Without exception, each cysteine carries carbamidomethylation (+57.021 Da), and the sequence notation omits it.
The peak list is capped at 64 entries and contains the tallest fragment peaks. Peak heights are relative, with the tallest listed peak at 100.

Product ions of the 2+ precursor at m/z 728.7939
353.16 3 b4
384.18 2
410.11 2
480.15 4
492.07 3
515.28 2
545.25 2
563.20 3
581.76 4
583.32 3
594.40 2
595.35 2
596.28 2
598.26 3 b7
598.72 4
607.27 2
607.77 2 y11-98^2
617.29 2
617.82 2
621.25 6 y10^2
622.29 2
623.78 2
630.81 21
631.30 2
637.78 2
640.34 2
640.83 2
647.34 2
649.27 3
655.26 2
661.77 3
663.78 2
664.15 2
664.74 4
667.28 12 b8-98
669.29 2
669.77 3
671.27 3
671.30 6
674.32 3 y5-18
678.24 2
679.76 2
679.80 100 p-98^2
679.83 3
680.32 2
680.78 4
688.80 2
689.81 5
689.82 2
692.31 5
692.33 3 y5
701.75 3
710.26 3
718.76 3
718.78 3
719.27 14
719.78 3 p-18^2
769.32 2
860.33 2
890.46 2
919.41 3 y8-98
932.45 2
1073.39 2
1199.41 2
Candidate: SGAHSSAS(ph)PPRS(ph)R (confidence 0.95)
Chemical formula: C51H87N21O25P2
Calculated monoisotopic mass: 1455.5657 Da
Error: +5.2 ppm
Explained intensity: 44%
Protein match: Negative elongation factor E (NELFE, P18615)
Species: Homo sapiens
Measured neutral mass: 1455.573 Da
Order not shown by the fragments: S1-A3, S5-A7, P9-R13

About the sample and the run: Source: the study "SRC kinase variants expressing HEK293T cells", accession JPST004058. The origin of the sample is Homo sapiens. Conditions of this sample: strain: HEK293T; material: cell lysate; extract: TiO2 phosphopeptide enrichment. The digestion used trypsin.